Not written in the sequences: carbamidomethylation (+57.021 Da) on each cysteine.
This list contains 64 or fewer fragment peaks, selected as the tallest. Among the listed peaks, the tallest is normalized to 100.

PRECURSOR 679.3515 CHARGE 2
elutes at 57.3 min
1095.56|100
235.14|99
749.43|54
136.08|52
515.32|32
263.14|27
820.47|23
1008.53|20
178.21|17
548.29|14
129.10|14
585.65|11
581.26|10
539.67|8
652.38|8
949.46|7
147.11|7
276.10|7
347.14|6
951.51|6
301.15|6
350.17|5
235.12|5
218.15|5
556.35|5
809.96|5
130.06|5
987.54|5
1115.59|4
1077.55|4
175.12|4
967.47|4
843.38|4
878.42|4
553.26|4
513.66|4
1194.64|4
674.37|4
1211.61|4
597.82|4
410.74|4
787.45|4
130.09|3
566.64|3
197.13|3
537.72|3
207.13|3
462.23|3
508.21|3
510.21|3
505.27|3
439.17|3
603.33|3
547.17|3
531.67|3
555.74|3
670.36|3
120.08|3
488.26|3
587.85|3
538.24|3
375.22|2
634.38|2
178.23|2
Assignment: YVSGMAPHPSLAK 0.99
Mods: none; Mass error: +1.8 ppm; Share of listed intensity explained: 78%; Bonds covered: 10 of 12; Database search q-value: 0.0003; Order not fixed by the main ion series: P9-L11
Peak annotations: 147.11 = y1 +K; 218.15 = y2 +A; 515.32 = y5 +PSL; 652.38 = y6 +H; 749.43 = y7 +P; 375.22 = y7 2+; 820.47 = y8 +A; 410.74 = y8 2+; 951.51 = y9 +M; 1008.53 = y10 +G; 1095.56 = y11 +S; 548.29 = y11 2+; 1194.64 = y12 +V; 597.82 = y12 2+; 263.14 = b2 +YV; 350.17 = b3 +S; 538.24 = b5 +GM; 843.38 = b8 +APH; 1211.61 = b12; 129.10 = y1-H2O; 130.09 = y1-NH3; 634.38 = y6-H2O; 1077.55 = y11-H2O; 235.14 = a2; 670.36 = precursor-H2O 2+; 207.13 = internal PH-CO; 235.12 = internal PH; 276.10 = internal SGM; 347.14 = internal SGMA; 603.33 = internal PHPSLA; 136.08 = Y immonium

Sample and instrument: Species sampled: Macaca mulatta. Experimental condition: material: depleted plasma; health: cortical injury of primary motor cortex; time: 14 days after injury (before second infusion). Proteins were digested with trypsin. Instrument used: Orbitrap Fusion Lumos. Fragmentation used: HCD.